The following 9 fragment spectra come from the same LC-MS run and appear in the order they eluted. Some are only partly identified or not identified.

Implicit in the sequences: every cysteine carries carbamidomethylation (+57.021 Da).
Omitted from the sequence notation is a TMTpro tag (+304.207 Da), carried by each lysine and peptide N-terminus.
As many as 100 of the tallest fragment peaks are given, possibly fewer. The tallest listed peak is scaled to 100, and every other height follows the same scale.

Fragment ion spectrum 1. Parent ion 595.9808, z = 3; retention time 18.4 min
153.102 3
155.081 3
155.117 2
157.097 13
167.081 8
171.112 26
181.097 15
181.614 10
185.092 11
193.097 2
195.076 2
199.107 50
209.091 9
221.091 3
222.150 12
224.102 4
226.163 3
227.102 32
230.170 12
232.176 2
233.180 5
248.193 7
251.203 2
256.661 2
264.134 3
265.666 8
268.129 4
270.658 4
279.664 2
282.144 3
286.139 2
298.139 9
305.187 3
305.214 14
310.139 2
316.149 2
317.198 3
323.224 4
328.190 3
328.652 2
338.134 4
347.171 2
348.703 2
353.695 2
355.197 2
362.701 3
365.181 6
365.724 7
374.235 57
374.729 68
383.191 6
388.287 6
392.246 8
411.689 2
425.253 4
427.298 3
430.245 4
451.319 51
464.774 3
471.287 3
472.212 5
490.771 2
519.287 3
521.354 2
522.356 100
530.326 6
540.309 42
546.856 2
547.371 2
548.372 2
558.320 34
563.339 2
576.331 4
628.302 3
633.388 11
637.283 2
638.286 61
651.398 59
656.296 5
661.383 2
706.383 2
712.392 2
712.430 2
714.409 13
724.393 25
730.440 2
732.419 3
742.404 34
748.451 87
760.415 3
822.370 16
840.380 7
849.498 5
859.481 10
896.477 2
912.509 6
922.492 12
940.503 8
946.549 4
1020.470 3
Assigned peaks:
  522.356 y2
  748.451 y4
  374.729 y4^2
  638.286 b3-18
  651.398 y3
  451.319 y1
  199.107 internal PT
  742.404 b5-98
  558.320 b3-98
  227.102 internal PE
  171.112 internal PT-28
  822.370 b5-18
  181.097 internal PT-18
  305.214 whole tag
  157.097 internal PS-28
  185.092 internal PS
  633.388 y3-18
  298.139 internal PEA
  209.091 internal PE-18
  167.081 internal PS-18
  940.503 b7-98
  840.380 b5
  365.724 y4-18^2
  383.191 internal PSPT
  656.296 b3
  849.498 y5
  472.212 b1
  946.549 y6
  268.129 internal SPT-18
  425.253 y5^2
  464.774 y6-18^2
  282.144 internal PSP
  1020.470 b7-18
  471.287 b2-98
  317.198 y3-18^2
  264.134 internal PSP-18
  226.163 y1^2
  628.302 a3
  730.440 y4-18
  286.139 internal SPT
Peptide candidates:
1. S(ph)PSPSPTPEAK - 98%
Calculated mass: 1784.9207 Da
Precursor error: -0.1 ppm
Bond coverage: 8 of 10
From protein: SWI/SNF complex subunit SMARCC2 (SMARCC2, Q8TAQ2)
Protein positions: 302-312
Taxon: Homo sapiens
Residues whose order the peaks leave open: P2-S3, P4-S5

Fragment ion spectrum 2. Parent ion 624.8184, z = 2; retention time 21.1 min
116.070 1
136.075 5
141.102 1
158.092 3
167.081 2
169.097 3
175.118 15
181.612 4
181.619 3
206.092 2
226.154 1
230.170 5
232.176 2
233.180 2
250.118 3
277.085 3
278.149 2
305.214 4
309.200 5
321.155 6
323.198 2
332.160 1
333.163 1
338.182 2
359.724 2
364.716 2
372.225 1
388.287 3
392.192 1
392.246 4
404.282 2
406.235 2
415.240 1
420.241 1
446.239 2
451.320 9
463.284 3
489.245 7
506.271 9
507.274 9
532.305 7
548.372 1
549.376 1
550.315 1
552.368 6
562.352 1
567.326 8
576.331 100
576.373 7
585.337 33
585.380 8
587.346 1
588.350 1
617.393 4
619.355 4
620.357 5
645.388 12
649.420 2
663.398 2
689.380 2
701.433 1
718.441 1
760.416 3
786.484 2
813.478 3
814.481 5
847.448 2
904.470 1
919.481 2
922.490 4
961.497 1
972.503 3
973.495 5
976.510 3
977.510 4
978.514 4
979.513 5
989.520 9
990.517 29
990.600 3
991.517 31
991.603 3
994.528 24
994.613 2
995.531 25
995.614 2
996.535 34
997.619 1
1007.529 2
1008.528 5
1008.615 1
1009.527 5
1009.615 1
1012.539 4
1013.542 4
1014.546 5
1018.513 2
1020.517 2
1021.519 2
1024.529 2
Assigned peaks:
  175.118 y1
  645.388 b4-98
  506.271 y4
  532.305 b3-98
  489.245 y4-17
  321.155 y2-17
  136.075 immonium Y
  305.214 whole tag
  392.246 b1
  619.355 y5
  813.478 b6-98
  463.284 b2
  158.092 y1-17
  338.182 y2
  392.192 y3-17
Peptide candidates:
1. SAS(ph)LPAYR - 90%
Calculated mass: 1247.6236 Da
Precursor error: -1.1 ppm
Bond coverage: 6 of 7
From protein: Actin-binding LIM protein 3 (ABLIM3, O94929)
Protein positions: 583-590
Taxon: Homo sapiens
Residues whose order the peaks leave open: P5-A6

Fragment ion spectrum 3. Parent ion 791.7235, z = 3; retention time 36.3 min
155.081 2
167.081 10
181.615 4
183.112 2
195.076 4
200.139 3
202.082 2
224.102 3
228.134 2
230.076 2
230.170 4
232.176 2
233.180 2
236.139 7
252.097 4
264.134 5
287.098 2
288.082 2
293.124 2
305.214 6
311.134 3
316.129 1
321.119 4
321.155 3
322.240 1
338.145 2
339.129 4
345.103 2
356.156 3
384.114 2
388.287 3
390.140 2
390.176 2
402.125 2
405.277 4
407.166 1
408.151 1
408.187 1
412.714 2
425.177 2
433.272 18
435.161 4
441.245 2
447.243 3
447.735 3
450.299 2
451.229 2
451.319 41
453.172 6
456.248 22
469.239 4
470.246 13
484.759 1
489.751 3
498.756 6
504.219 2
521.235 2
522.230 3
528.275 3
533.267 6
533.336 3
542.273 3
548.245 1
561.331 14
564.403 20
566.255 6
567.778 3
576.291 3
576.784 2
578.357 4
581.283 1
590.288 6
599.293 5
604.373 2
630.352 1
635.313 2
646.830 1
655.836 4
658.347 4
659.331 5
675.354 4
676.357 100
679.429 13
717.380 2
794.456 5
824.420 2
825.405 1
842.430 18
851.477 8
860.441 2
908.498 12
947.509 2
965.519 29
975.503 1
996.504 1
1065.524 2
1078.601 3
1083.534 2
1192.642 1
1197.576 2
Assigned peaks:
  676.357 b3
  451.319 y1
  965.519 y7
  564.403 y2
  433.272 b1
  842.430 b5-98
  561.331 b2
  679.429 y3
  908.498 y6
  851.477 y5
  305.214 whole tag
  794.456 y4
  659.331 b3-17
  469.239 internal PGSNL
  405.277 a1
  658.347 b3-18
  1078.601 y8
  356.156 internal PGSN
  200.139 internal NL-28
  533.336 a2
  1197.576 b9-98
  228.134 internal NL
  947.509 y7-18
  717.380 y12^2
  1083.534 b8-98
  155.081 internal PG
  202.082 internal SN
  288.082 internal GDD
  345.103 internal GGDD
  230.076 internal GGD
  287.098 internal GGGD
  996.504 b7-98
  1192.642 y9
Peptide candidates:
1. QQDPS(ph)PGSNLGGGDDLK - 99%
Calculated mass: 2372.1506 Da
Precursor error: -0.8 ppm
Bond coverage: 13 of 16
From protein: Isoform 2 of Core-binding factor subunit beta (CBFB, Q13951-2)
Protein positions: 169-185
Taxon: Homo sapiens
Residues whose order the peaks leave open: P4-S5, P6-S8

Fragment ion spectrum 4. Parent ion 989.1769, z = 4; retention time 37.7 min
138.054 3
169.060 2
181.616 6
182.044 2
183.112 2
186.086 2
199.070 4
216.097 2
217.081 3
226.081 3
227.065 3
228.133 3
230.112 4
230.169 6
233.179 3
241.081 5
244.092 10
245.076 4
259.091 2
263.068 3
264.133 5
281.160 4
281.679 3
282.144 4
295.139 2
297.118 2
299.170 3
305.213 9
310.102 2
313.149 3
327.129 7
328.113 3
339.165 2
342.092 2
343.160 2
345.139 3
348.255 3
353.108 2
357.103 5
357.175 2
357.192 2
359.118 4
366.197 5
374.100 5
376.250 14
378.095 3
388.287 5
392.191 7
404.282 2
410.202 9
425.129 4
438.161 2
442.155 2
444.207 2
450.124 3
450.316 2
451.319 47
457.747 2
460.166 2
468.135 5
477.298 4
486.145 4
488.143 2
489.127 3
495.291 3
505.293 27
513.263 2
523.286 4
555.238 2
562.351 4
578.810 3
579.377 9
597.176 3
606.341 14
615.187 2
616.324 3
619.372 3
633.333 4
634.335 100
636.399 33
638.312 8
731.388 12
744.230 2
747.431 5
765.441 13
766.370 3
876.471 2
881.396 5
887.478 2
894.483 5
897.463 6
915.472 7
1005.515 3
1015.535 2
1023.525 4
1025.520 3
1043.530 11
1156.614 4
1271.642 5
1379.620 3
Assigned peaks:
  634.335 b3
  451.319 y1
  636.399 y3
  505.293 b2
  376.250 b1
  606.341 a3
  765.441 y4
  731.388 b4
  1043.530 b7
  244.092 internal DQ
  410.202 internal PPSQ
  579.377 y2
  305.213 whole tag
  638.312 internal PPSQLD
  915.472 b6
  327.129 internal QDT-18
  897.463 b6-18
  1271.642 b9
  894.483 y5
  241.081 internal EE-18
  264.133 internal PPS-18
  747.431 y4-18
  230.112 internal TQ
  562.351 y2-17
  245.076 internal DE
  477.298 a2
  1156.614 b8
  199.070 internal DT-18
  359.118 internal DQD
  282.144 internal PPS
  1023.525 y6
  523.286 internal PPSQL
  1025.520 b7-18
  619.372 y3-17
  281.679 y2-17^2
  616.324 b3-18
  227.065 internal DE-18
  348.255 a1
  313.149 internal PSQ
  217.081 internal DT
  1379.620 y10-98
  378.095 internal DM(ox)D
  263.068 internal DM(ox)
  345.139 internal QDT
  1005.515 y6-18
  228.133 internal QV
  259.091 internal EE
  295.139 internal PSQ-18
  216.097 internal SQ
  357.175 internal QLD
  343.160 internal VQD
  186.086 internal GQ
  1015.535 a7
  444.207 internal SQLD
  876.471 y5-18
  887.478 a6
  460.166 internal DQDT
Peptide candidates:
1. AEEPPSQLDQDTQVQDM(ox)DEGS(ph)DDEEEGQK - 80%
2. AEEPPSQLDQDT(ph)QVQDM(ox)DEGSDDEEEGQK - 20%
Same sequence; the site is what is uncertain.
From protein: Splicing factor 3A subunit 1 (SF3A1, Q15459)
Protein positions: 339-367
Taxon: Homo sapiens

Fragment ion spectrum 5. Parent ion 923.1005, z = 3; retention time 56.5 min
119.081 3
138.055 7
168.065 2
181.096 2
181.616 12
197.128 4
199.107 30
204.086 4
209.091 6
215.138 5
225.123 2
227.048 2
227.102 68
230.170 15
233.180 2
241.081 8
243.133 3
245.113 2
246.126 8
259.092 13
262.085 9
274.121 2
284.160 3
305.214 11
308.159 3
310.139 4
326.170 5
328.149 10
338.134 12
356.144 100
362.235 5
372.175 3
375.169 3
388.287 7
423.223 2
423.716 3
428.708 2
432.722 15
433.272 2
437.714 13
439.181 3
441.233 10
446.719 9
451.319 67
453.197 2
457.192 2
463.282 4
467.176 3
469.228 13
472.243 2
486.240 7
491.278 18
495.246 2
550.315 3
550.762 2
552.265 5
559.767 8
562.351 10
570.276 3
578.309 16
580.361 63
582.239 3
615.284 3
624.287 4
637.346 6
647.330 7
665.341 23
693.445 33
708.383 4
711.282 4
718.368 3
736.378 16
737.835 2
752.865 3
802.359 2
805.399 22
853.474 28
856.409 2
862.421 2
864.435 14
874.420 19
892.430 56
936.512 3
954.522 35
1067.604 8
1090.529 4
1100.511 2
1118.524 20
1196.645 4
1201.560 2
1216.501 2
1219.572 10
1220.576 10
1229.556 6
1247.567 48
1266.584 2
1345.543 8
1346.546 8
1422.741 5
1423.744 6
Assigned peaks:
  356.144 internal PEE
  227.102 internal PE
  451.319 y1
  580.361 y2
  892.430 b7-98
  1247.567 b10-98
  954.522 y5
  693.445 y3
  199.107 internal PE-28
  853.474 y4
  665.341 b4
  805.399 b6-18
  1118.524 b9-98
  491.278 b2
  736.378 b5
  578.309 b3
  259.092 internal EE
  469.228 internal PEEI
  338.134 internal PEE-18
  305.214 whole tag
  562.351 y2-18
  262.085 internal TC
  246.126 internal CL-28
  1067.604 y6
  1346.546 b10 13C
  241.081 internal EE-18
  1345.543 b10
  647.330 b4-18
  1423.744 y9 13C
  637.346 a4
  209.091 internal PE-18
  215.138 internal IT
  1422.741 y9
  362.235 b1
  197.128 internal IT-18
  711.282 internal PEEPEE
  463.282 a2
  708.383 a5
  1196.645 y7
  936.512 y5-18
  718.368 b5-18
  550.315 a3
  570.276 internal PEEIT
  375.169 internal ITC
  582.239 internal PEEPE
  372.175 internal EEI
  243.133 internal EI
  453.197 internal PEEP
  274.121 internal CL
  225.123 internal EI-18
  1216.501 b9
Peptide candidates:
1. GESSASS(ph)PEEPEEITCLEK - 50%
2. GESSAS(ph)SPEEPEEITCLEK - 50%
Same sequence; the site is what is uncertain.
From protein: A-kinase anchor protein 12 (AKAP12, Q02952)
Protein positions: 563-581
Taxon: Homo sapiens

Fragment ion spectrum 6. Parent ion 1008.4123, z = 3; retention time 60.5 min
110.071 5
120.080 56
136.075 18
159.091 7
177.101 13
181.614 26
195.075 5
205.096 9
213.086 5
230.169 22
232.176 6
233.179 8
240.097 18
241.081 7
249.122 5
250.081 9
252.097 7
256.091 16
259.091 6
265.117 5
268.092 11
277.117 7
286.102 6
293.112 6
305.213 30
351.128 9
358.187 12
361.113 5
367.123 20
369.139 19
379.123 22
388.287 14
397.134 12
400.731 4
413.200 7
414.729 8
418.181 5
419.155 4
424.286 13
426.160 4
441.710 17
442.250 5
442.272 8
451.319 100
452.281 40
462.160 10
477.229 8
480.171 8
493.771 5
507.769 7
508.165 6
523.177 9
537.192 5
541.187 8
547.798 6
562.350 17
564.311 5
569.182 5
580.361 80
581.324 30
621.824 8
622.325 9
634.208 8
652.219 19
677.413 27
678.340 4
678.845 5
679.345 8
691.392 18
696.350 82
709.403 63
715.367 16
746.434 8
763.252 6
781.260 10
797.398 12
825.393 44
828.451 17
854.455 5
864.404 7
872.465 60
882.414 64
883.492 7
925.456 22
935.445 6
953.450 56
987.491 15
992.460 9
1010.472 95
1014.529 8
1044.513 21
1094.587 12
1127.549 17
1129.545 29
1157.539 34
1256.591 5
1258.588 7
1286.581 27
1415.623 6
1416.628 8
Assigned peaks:
  451.319 y1
  1010.472 b7
  696.350 b3
  580.361 y2
  882.414 b5
  709.403 y3
  872.465 y4
  120.080 immonium F
  953.450 b6
  825.393 b4
  452.281 b1
  1157.539 b8
  581.324 b2
  305.213 whole tag
  1129.545 a8
  1286.581 b9
  925.456 a6
  1044.513 y6
  691.392 y3-18
  136.075 immonium Y
  562.350 y2-18
  1127.549 y7-98
  987.491 y5
  424.286 a1
  177.101 internal GF-28
  797.398 a4
  992.460 b7-18
  205.096 internal GF
  1416.628 b10 13C
  864.404 b5-18
  277.117 internal FE
  241.081 internal EE-18
  1258.588 a9
  259.091 internal EE
  935.445 b6-18
  293.112 internal YE
  1415.623 b10
  854.455 y4-18
  249.122 internal FE-28
  265.117 internal YE-28
  1256.591 y8-98
  678.340 b3-18
Peptide candidates:
1. FEDEGAGFEESS(ph)ET(ph)GDYEEK - 50%
2. FEDEGAGFEES(ph)SET(ph)GDYEEK - 40%
3. FEDEGAGFEES(ph)S(ph)ETGDYEEK - 5%
Same sequence; the site is what is uncertain.
From protein: Microtubule-associated protein 1B (MAP1B, P46821)
Protein positions: 926-945
Taxon: Homo sapiens

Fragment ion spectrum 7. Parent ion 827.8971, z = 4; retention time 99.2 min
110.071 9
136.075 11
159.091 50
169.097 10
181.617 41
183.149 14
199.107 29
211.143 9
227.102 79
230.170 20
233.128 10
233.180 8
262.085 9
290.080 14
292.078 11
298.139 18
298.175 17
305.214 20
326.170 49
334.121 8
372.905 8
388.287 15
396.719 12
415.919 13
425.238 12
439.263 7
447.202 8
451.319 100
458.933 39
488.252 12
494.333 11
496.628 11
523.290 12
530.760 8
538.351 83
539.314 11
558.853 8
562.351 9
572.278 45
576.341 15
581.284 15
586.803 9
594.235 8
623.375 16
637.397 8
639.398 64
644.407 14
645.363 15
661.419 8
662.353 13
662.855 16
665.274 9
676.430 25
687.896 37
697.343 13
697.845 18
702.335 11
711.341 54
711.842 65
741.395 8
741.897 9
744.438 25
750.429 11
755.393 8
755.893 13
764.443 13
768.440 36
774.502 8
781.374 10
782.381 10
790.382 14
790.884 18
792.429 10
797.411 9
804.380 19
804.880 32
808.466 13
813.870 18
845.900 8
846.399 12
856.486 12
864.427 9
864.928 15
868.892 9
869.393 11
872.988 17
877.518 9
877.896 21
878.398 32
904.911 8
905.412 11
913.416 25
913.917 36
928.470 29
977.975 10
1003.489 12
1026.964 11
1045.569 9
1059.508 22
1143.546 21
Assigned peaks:
  451.319 y1
  538.351 y2
  711.842 b9^2 13C
  639.398 y3
  711.341 b9^2
  159.091 immonium W
  326.170 internal PEV
  572.278 b7-18^2
  913.917 b12^2 13C
  768.440 y4
  878.398 b11^2 13C
  804.880 b10^2 13C
  928.470 y5
  913.416 b12^2
  1059.508 y6
  877.896 b11^2
  1143.546 b7-18
  305.214 whole tag
  804.380 b10^2
  298.139 internal APE
  662.855 b9-98^2 13C
  576.341 b2
  864.928 b12-98^2 13C
  645.363 b3-98
  581.284 b7^2
  662.353 b9-98^2
  755.893 b10-98^2 13C
  396.719 b4-98^2
  1003.489 b5
  425.238 internal PEVV
  136.075 immonium Y
  905.412 b12-17^2 13C
  869.393 b11-18^2 13C
  702.335 b9-18^2
  750.429 y4-18
  792.429 b4-98
  665.274 internal PYWM(ox)A
  864.427 b12-98^2
  868.892 b11-18^2
  530.760 b6^2
  594.235 internal PYWM(ox)
  755.393 b10-98^2
  904.911 b12-17^2
  447.202 internal PYW
Peptide candidates:
1. RDS(ph)FIGTPYWM(ox)APEVVMCETSK - 98%
Calculated mass: 3307.5614 Da
Precursor error: -0.6 ppm
Bond coverage: 14 of 21
From protein: STE20-like serine/threonine-protein kinase (SLK, Q9H2G2)
Protein positions: 187-208
Taxon: Homo sapiens
Residues whose order the peaks leave open: R1-D2, S3-I5, P8-Y9, P13-V16

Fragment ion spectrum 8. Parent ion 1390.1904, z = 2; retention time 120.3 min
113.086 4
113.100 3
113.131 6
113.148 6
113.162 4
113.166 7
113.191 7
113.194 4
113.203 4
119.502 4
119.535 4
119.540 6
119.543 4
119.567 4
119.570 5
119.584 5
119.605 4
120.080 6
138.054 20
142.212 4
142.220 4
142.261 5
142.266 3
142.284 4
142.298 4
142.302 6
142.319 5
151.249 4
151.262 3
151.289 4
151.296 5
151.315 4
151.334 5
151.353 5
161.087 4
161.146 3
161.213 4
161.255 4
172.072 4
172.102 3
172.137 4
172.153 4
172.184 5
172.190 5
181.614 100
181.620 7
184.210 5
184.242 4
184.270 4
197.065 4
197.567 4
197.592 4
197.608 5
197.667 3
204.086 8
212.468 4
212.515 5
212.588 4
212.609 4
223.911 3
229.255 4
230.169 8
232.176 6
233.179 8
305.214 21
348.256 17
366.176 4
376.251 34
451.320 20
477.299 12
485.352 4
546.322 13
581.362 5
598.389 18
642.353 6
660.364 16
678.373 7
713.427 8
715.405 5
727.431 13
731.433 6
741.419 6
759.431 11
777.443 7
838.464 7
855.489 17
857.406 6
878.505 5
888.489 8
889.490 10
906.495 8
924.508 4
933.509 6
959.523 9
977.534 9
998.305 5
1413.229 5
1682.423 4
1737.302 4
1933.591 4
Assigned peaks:
  376.251 b1
  305.214 whole tag
  451.320 y1
  598.389 y2
  348.256 a1
  855.489 y4
  660.364 b4-98
  546.322 b3-98
  727.431 y3
  477.299 b2
  759.431 b5-98
  977.534 b7-98
  906.495 b6-98
  838.464 y4-17
  120.080 immonium F
  857.406 b5
  581.362 y2-17
Peptide candidates:
1. ATS(ph)NVFAMFDQSQIQEFK - 65%
2. ATSNVFAMFDQS(ph)QIQEFK - 30%
Same sequence; the site is what is uncertain.

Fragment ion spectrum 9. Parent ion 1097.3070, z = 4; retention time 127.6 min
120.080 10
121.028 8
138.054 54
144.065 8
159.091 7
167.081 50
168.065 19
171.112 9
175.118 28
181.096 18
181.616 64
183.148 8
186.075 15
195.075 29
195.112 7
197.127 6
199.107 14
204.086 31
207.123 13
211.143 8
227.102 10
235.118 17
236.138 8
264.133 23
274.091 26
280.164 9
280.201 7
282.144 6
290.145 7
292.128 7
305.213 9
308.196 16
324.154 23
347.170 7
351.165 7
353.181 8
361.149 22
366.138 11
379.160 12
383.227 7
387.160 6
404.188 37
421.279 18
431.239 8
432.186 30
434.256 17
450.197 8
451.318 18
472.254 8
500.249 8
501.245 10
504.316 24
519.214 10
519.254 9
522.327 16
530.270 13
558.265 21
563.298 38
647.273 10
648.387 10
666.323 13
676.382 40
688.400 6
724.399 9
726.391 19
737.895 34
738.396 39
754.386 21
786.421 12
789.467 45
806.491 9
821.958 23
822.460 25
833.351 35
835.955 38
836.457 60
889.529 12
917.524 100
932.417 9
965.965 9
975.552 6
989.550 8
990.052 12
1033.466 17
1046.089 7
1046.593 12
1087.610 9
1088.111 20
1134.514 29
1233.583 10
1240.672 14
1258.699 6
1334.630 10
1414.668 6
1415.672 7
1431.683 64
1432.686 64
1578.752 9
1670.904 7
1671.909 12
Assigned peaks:
  917.524 b5
  1432.686 y12 13C
  1431.683 y12
  836.457 b12^2 13C
  789.467 b4
  676.382 b3
  738.396 b10^2 13C
  835.955 b12^2
  563.298 b2
  404.188 y3
  833.351 y6
  737.895 b10^2
  1134.514 y9
  175.118 y1
  504.316 internal PVPPI
  264.133 internal PSP-18
  324.154 internal PPE
  558.265 internal PPEPH
  1088.111 b17-98^2 13C
  421.279 internal PPIL
  1033.466 y8
  434.256 b1
  308.196 internal PPI
  1240.672 b8
  786.421 b11^2
  889.529 a5
  1046.593 b16^2 13C
  1671.909 b12 13C
  990.052 b15^2 13C
  120.080 immonium F
  648.387 a3
  1334.630 y11
  647.273 y5
  519.214 y4
  1233.583 y10
  1578.752 y13
  932.417 y7
  1087.610 b17-98^2
  965.965 y17^2
  305.213 whole tag
  989.550 b15^2
  500.249 internal PPSAF
  353.181 internal PPSA
  431.239 internal PHPV
  159.091 immonium W
  1670.904 b12
  290.145 y2
  1046.089 b16^2
  1415.672 y12-17 13C
  282.144 internal PSP
  387.160 y3-17
  1414.668 y12-17
Peptide candidates:
1. EEILQPPEPHPVPPILT(ph)PSPPSAFPTVTTVWQDNDR - 50%
2. EEILQPPEPHPVPPILTPS(ph)PPSAFPTVTTVWQDNDR - 45%
Same sequence; the site is what is uncertain.
From protein: Tyrosine-protein phosphatase non-receptor type 12 (PTPN12, Q05209)
Protein positions: 351-386
Taxon: Homo sapiens

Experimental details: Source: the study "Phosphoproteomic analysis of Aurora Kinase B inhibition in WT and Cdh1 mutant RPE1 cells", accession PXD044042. The sample analysed here came from Homo sapiens. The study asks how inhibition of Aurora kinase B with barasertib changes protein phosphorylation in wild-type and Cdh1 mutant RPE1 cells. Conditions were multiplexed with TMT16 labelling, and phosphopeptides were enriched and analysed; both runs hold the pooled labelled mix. Sample details: strain: RPE1; material: cells; tmt mix: wild type and Cdh1 mutant, barasertib and untreated. Digestion protease: trypsin. The fragmentation method was HCD, and the measurements were made on Orbitrap Eclipse.